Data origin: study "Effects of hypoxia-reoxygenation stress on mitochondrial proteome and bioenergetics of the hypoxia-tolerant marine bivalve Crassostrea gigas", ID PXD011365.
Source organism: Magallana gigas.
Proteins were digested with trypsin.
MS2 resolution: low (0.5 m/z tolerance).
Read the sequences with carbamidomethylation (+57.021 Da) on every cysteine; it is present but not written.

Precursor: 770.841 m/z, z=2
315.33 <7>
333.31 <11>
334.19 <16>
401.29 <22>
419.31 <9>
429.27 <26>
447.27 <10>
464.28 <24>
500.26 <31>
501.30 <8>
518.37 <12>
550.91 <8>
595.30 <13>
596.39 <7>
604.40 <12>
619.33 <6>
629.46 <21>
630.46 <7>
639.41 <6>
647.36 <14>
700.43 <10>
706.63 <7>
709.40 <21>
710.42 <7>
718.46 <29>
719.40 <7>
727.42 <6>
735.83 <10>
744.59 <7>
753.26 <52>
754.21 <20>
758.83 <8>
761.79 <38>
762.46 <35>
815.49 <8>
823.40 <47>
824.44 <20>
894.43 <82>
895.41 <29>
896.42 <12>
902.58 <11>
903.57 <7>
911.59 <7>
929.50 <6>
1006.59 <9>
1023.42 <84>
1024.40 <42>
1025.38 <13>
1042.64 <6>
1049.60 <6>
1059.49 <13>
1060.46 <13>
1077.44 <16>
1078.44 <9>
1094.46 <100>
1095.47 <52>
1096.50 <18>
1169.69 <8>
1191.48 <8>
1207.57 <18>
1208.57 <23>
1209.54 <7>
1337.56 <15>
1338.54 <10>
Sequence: EGFIAEANNMMEGK [99%]
Elemental formula: C64H101N17O23S2
Matched intensity: 76%
Observed mass: 1539.667 Da
Explained peaks:
m/z 1094.46: y10
m/z 1023.42: y9
m/z 894.43: y8
m/z 1095.47: y10 M+1
m/z 823.40: y7
m/z 1024.40: y9 M+1
m/z 761.79: precursor-H2O^2
m/z 500.26: b5-H2O
m/z 895.41: y8 M+1
m/z 718.46: b7
m/z 429.27: b4-H2O
m/z 464.28: y4
m/z 1208.57: b11
m/z 709.40: y6
m/z 629.46: b6-H2O
m/z 824.44: y7 M+1
m/z 1207.57: y11
m/z 1077.44: b10 or y10-NH3
m/z 334.19: b3
m/z 1337.56: b12
m/z 647.36: b6
m/z 1060.46: b10-NH3
m/z 1059.49: b10-H2O
m/z 595.30: y5
m/z 518.37: b5
m/z 604.40: y11^2
m/z 333.31: y3
m/z 1338.54: b12 M+1
m/z 447.27: b4
m/z 700.43: b7-H2O
m/z 419.31: a4
m/z 1191.48: b11-NH3
m/z 815.49: b8-NH3
m/z 1209.54: b11 M+1
m/z 315.33: y3-H2O
m/z 719.40: b7 M+1
m/z 706.63: y13^2
m/z 710.42: y6 M+1
m/z 630.46: b6-H2O M+1
m/z 619.33: a6
m/z 1049.60: a10
m/z 929.50: b9-NH3